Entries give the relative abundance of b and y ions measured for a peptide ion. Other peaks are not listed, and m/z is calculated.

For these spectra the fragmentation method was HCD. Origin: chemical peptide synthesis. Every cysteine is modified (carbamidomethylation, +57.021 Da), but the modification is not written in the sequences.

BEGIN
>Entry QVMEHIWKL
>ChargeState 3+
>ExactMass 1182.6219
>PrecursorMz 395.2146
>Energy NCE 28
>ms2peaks
peak 132.102 I=71 <y(1)>; peak 228.134 I=5 <b(2)>; peak 260.197 I=65 <y(2)>
peak 280.184 I=11 <y(4)(2+)>; peak 348.713 I=56 <y(5)(2+)>; peak 413.235 I=26 <y(6)(2+)>
peak 446.276 I=62 <y(3)>; peak 462.723 I=6 <b(7)(2+)>; peak 478.755 I=100 <y(7)(2+)>
peak 526.771 I=51 <b(8)(2+)>; peak 528.289 I=12 <y(8)(2+)>; peak 559.360 I=38 <y(4)>
peak 696.419 I=28 <y(5)>; peak 825.462 I=16 <y(6)>
END

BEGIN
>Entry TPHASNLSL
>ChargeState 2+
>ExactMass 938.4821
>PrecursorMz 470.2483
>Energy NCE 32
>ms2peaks
peak 110.071 I=13 <immonium H>; peak 132.102 I=91 <y(1)>; peak 199.108 I=6 <b(2)>
peak 219.134 I=100 <y(2)>; peak 304.643 I=3 <b(6)(2+)>; peak 332.218 I=2 <y(3)>
peak 336.167 I=15 <b(3)>; peak 361.185 I=4 <b(7)(2+)>; peak 404.701 I=2 <b(8)(2+)>
peak 407.204 I=17 <b(4)>; peak 494.236 I=10 <b(5)>; peak 608.279 I=84 <b(6)>
peak 721.363 I=62 <b(7)>; peak 808.395 I=15 <b(8)>
END

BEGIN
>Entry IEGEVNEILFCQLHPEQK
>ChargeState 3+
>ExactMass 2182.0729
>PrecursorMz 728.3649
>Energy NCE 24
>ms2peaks
peak 147.113 I=2 <y(1)>; peak 243.134 I=41 <b(2)>; peak 275.171 I=2 <y(2)>
peak 300.155 I=4 <b(3)>; peak 319.666 I=1 <y(5)(2+)>; peak 404.214 I=1 <y(3)>
peak 429.198 I=7 <b(4)>; peak 501.267 I=21 <y(4)>; peak 520.253 I=2 <y(8)(2+)>
peak 528.266 I=3 <b(5)>; peak 593.787 I=5 <y(9)(2+)>; peak 638.326 I=6 <y(5)>
peak 642.309 I=3 <b(6)>; peak 650.329 I=7 <y(10)(2+)>; peak 706.871 I=8 <y(11)(2+)>
peak 751.410 I=3 <y(6)>; peak 771.393 I=5 <y(12)(2+)>; peak 828.414 I=21 <y(13)(2+)>
peak 877.948 I=18 <y(14)(2+)>; peak 879.468 I=4 <y(7)>; peak 884.436 I=3 <b(8)>
peak 890.440 I=1 <b(15)(2+)>; peak 942.470 I=4 <y(15)(2+)>; peak 954.962 I=1 <b(16)(2+)>
peak 970.980 I=100 <y(16)(2+)>; peak 997.520 I=2 <b(9)>; peak 1035.502 I=35 <y(17)(2+)>
peak 1039.499 I=5 <y(8)>; peak 1186.567 I=6 <y(9)>; peak 1299.651 I=5 <y(10)>
peak 1304.619 I=1 <b(11)>; peak 1412.735 I=1 <y(11)>; peak 1432.678 I=1 <b(12)>
END

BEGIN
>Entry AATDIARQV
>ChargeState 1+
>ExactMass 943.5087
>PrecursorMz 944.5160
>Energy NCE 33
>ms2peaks
peak 143.081 I=6 <b(2)>; peak 244.129 I=3 <b(3)>; peak 246.145 I=5 <y(2)>
peak 359.156 I=31 <b(4)>; peak 402.246 I=4 <y(3)>; peak 472.240 I=17 <b(5)>
peak 473.283 I=3 <y(4)>; peak 543.277 I=8 <b(6)>; peak 586.367 I=100 <y(5)>
peak 699.378 I=33 <b(7)>; peak 701.394 I=5 <y(6)>; peak 827.437 I=8 <b(8)>
END

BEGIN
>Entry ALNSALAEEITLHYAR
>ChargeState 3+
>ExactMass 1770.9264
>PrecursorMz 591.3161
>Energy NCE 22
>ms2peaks
peak 175.119 I=1 <y(1)>; peak 185.128 I=23 <b(2)>; peak 246.156 I=1 <y(2)>
peak 299.171 I=6 <b(3)>; peak 380.709 I=1 <y(6)(2+)>; peak 386.203 I=4 <b(4)>
peak 409.219 I=2 <y(3)>; peak 437.251 I=1 <y(7)(2+)>; peak 457.241 I=7 <b(5)>
peak 501.772 I=1 <y(8)(2+)>; peak 546.278 I=4 <y(4)>; peak 566.293 I=7 <y(9)(2+)>
peak 570.325 I=3 <b(6)>; peak 601.812 I=26 <y(10)(2+)>; peak 658.354 I=46 <y(11)(2+)>
peak 659.362 I=6 <y(5)>; peak 693.872 I=25 <y(12)(2+)>; peak 737.388 I=32 <y(13)(2+)>
peak 760.410 I=2 <y(6)>; peak 770.404 I=2 <b(8)>; peak 794.410 I=100 <y(14)(2+)>
peak 850.952 I=2 <y(15)(2+)>; peak 873.494 I=1 <y(7)>; peak 1002.537 I=1 <y(8)>
peak 1131.579 I=1 <y(9)>; peak 1202.616 I=2 <y(10)>
END

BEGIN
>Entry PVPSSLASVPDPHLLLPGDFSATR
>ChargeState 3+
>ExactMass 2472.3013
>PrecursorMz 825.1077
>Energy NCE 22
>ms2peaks
peak 175.119 I=1 <y(1)>; peak 197.128 I=23 <b(2)>; peak 294.181 I=1 <b(3)>
peak 381.213 I=1 <b(4)>; peak 468.245 I=2 <b(5)>; peak 581.329 I=5 <b(6)>
peak 642.833 I=2 <b(13)(2+)>; peak 652.366 I=5 <b(7)>; peak 699.375 I=3 <b(14)(2+)>
peak 712.388 I=100 <y(13)(2+)>; peak 739.398 I=3 <b(8)>; peak 755.917 I=5 <b(15)(2+)>
peak 812.459 I=12 <b(16)(2+)>; peak 818.428 I=15 <y(15)(2+)>; peak 838.467 I=7 <b(9)>
peak 850.405 I=23 <y(8)>; peak 867.962 I=2 <y(16)(2+)>; peak 911.478 I=7 <y(17)(2+)>
peak 946.997 I=10 <y(18)(2+)>; peak 947.009 I=10 <b(19)(2+)>; peak 963.489 I=5 <y(9)>
peak 1003.539 I=3 <y(19)(2+)>; peak 1047.055 I=2 <y(20)(2+)>; peak 1050.547 I=22 <b(11)>
peak 1076.573 I=5 <y(10)>; peak 1090.571 I=2 <y(21)(2+)>; peak 1139.097 I=35 <y(22)(2+)>
peak 1189.658 I=2 <y(11)>; peak 1423.769 I=2 <y(13)>
END

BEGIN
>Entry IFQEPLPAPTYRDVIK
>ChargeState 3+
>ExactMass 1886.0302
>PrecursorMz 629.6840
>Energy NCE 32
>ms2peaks
peak 147.113 I=12 <y(1)>; peak 260.197 I=7 <y(2)>; peak 261.160 I=19 <b(2)>
peak 359.265 I=5 <y(3)>; peak 389.218 I=14 <b(3)>; peak 474.292 I=1 <y(4)>
peak 496.282 I=31 <y(8)(2+)>; peak 518.261 I=6 <b(4)>; peak 531.801 I=6 <y(9)(2+)>
peak 580.327 I=100 <y(10)(2+)>; peak 615.314 I=2 <b(5)>; peak 636.869 I=10 <y(11)(2+)>
peak 685.396 I=43 <y(12)(2+)>; peak 728.398 I=1 <b(6)>; peak 749.917 I=11 <y(13)(2+)>
peak 793.457 I=2 <y(6)>; peak 813.946 I=8 <y(14)(2+)>; peak 870.970 I=1 <b(15)(2+)>
peak 887.480 I=6 <y(15)(2+)>; peak 894.504 I=2 <y(7)>; peak 896.488 I=1 <b(8)>
peak 991.557 I=32 <y(8)>; peak 1062.594 I=6 <y(9)>; peak 1159.647 I=49 <y(10)>
peak 1272.731 I=2 <y(11)>; peak 1369.784 I=8 <y(12)>; peak 1528.779 I=1 <b(13)>
END

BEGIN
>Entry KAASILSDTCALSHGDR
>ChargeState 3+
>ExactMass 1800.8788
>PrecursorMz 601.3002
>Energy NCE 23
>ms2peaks
peak 175.119 I=7 <y(1)>; peak 286.133 I=7 <y(5)(2+)>; peak 342.675 I=6 <y(6)(2+)>
peak 347.167 I=11 <y(3)>; peak 471.293 I=9 <b(5)>; peak 484.226 I=8 <y(4)>
peak 508.733 I=11 <y(9)(2+)>; peak 571.258 I=32 <y(5)>; peak 609.762 I=13 <y(11)(2+)>
peak 666.304 I=33 <y(12)(2+)>; peak 684.342 I=9 <y(6)>; peak 728.367 I=7 <b(14)(2+)>
peak 766.362 I=21 <y(14)(2+)>; peak 801.881 I=65 <y(15)(2+)>; peak 814.391 I=33 <b(16)(2+)>
peak 837.399 I=100 <y(16)(2+)>; peak 1118.551 I=10 <b(11)>
END

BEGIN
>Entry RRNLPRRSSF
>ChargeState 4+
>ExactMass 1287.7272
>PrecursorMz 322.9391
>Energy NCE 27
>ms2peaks
peak 157.108 I=29 <b(2)(2+)>; peak 166.086 I=67 <y(1)>; peak 214.130 I=41 <b(3)(2+)>
peak 253.118 I=23 <y(2)>; peak 265.168 I=19 <b(6)(3+)>; peak 270.672 I=59 <b(4)(2+)>
peak 317.202 I=44 <b(7)(3+)>; peak 346.213 I=34 <b(8)(3+)>; peak 375.206 I=100 <y(6)(2+)>
peak 431.748 I=50 <y(7)(2+)>; peak 488.770 I=38 <y(8)(2+)>
END

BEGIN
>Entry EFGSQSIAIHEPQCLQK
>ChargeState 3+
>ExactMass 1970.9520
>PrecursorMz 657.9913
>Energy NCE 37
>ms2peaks
peak 147.113 I=18 <y(1)>; peak 275.171 I=10 <y(2)>; peak 277.118 I=5 <b(2)>
peak 334.140 I=2 <b(3)>; peak 387.202 I=2 <y(6)(2+)>; peak 388.255 I=6 <y(3)>
peak 520.253 I=27 <y(8)(2+)>; peak 548.286 I=18 <y(4)>; peak 576.795 I=4 <y(9)(2+)>
peak 612.314 I=11 <y(10)(2+)>; peak 668.856 I=3 <y(11)(2+)>; peak 676.345 I=6 <y(5)>
peak 712.372 I=10 <y(12)(2+)>; peak 773.397 I=100 <y(6)>; peak 776.401 I=3 <y(13)(2+)>
peak 819.917 I=3 <y(14)(2+)>; peak 848.428 I=6 <y(15)(2+)>; peak 849.401 I=2 <b(15)(2+)>
peak 902.440 I=21 <y(7)>; peak 1039.499 I=31 <y(8)>; peak 1152.583 I=5 <y(9)>
peak 1223.620 I=7 <y(10)>; peak 1423.736 I=2 <y(12)>
END

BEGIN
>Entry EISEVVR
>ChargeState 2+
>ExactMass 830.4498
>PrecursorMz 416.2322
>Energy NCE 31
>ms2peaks
peak 175.119 I=23 <y(1)>; peak 243.134 I=3 <b(2)>; peak 274.187 I=19 <y(2)>
peak 295.169 I=9 <y(5)(2+)>; peak 330.166 I=1 <b(3)>; peak 373.256 I=44 <y(3)>
peak 502.298 I=18 <y(4)>; peak 589.330 I=100 <y(5)>; peak 702.414 I=2 <y(6)>
END

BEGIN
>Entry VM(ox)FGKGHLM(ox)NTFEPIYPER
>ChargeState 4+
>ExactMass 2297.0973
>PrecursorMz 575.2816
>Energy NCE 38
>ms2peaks
peak 175.119 I=59 <y(1)>; peak 247.111 I=28 <b(2)>; peak 304.162 I=6 <y(2)>
peak 387.711 I=16 <y(6)(2+)>; peak 401.214 I=82 <y(3)>; peak 517.252 I=10 <b(9)(2+)>
peak 564.278 I=100 <y(4)>; peak 574.273 I=14 <b(10)(2+)>; peak 579.296 I=4 <b(5)>
peak 624.797 I=21 <b(11)(2+)>; peak 677.362 I=23 <y(5)>; peak 698.331 I=5 <b(12)(2+)>
peak 762.852 I=9 <b(13)(2+)>; peak 763.371 I=9 <y(12)(2+)>; peak 773.376 I=6 <b(7)>
peak 774.414 I=41 <y(6)>; peak 1050.526 I=4 <y(8)>
END